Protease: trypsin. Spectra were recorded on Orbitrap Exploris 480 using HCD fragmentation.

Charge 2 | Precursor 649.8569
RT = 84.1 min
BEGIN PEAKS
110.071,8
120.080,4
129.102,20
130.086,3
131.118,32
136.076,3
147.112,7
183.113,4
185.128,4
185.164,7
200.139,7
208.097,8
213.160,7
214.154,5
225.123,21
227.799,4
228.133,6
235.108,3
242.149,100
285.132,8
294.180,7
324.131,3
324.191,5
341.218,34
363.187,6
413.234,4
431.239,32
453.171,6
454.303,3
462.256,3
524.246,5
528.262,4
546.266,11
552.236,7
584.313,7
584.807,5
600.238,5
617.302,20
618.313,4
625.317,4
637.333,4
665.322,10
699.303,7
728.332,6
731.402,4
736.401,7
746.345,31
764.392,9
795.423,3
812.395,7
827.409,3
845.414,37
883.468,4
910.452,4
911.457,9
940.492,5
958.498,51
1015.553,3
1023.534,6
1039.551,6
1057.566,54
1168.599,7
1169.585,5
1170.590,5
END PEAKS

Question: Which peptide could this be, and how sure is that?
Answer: IQVLVEADHFK, very high, 99%

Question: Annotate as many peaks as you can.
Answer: imm. H at 110.071; imm. F at 120.080; y1-H2O at 129.102; y1-NH3 at 130.086; y1 at 147.112; internal-VL-CO at 185.164; internal-QV-CO at 200.139; internal-VL at 213.160; a2 at 214.154; b2-NH3 at 225.123; internal-QV at 228.133; b2 at 242.149; internal-HF at 285.132; y2 at 294.180; internal-ADH at 324.131; b3-NH3 at 324.191; b3 at 341.218; y3 at 431.239; internal-EADH at 453.171; b4 at 454.303; y4 at 546.266; y10-H2O²⁺ at 584.313; y10-NH3²⁺ at 584.807; y5 at 617.302; y6-H2O at 728.332; y6 at 746.345; y7-H2O at 827.409; y7 at 845.414; y8-H2O at 940.492; y8 at 958.498; y9-H2O at 1039.551; y9 at 1057.566; y10-NH3 at 1168.599

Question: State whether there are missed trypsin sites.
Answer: It has none.

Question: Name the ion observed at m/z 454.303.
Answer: The peak at m/z 454.303 belongs to b4, i.e. the first 4 residues (IQVL), charge 1+.